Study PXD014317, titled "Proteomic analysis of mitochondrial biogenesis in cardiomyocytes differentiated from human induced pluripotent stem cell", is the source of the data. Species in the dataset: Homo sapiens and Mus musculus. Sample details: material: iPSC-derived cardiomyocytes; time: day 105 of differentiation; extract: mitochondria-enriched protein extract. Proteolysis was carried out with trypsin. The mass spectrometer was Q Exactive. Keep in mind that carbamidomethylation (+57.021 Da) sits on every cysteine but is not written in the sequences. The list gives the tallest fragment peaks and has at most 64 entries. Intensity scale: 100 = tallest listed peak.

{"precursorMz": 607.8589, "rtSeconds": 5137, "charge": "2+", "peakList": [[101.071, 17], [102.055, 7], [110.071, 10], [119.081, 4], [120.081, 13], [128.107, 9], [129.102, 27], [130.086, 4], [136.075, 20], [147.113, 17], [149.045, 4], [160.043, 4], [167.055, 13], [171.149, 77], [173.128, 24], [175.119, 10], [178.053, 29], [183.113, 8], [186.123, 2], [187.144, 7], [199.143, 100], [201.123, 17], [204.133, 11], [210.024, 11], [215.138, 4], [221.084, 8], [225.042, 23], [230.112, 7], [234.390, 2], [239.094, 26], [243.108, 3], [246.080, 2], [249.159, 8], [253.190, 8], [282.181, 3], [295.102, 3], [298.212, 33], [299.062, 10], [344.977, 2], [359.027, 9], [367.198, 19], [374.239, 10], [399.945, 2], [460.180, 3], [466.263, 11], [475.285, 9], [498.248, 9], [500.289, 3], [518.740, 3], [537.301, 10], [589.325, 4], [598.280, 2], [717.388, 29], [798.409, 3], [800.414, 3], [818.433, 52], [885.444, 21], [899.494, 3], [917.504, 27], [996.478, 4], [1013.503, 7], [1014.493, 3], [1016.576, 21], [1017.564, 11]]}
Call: VVVVTGANTGIGK, 0.99
Formula: C53H95N15O17; Calculated mass: 1213.7030 Da; Mass error: +0.2 ppm; Intensity explained: 51%; Cleavages seen: 9 of 12; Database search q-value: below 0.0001; Species: Homo sapiens; Order not fixed by the main ion series: G6-A7, G10-I11
Peak annotations:
b2	199.143
a2	171.149
y9	818.433
b3	298.212
y8	717.388
y1-H2O	129.102
y10	917.504
y11	1016.576
y1	147.113
y2	204.133
y4	374.239
y5	475.285
internal-TGA	230.112
y6	589.325
y1-NH3	130.086
internal-GAN	243.108
y10-H2O	899.494
y2-H2O	186.123
Likely also present: VTQSNFAVGYK/2 at m/z 607.32, with b2 201.123, y3 367.198, y4 466.263, y5 537.301, y7 798.409, y8 885.444, y9 1013.503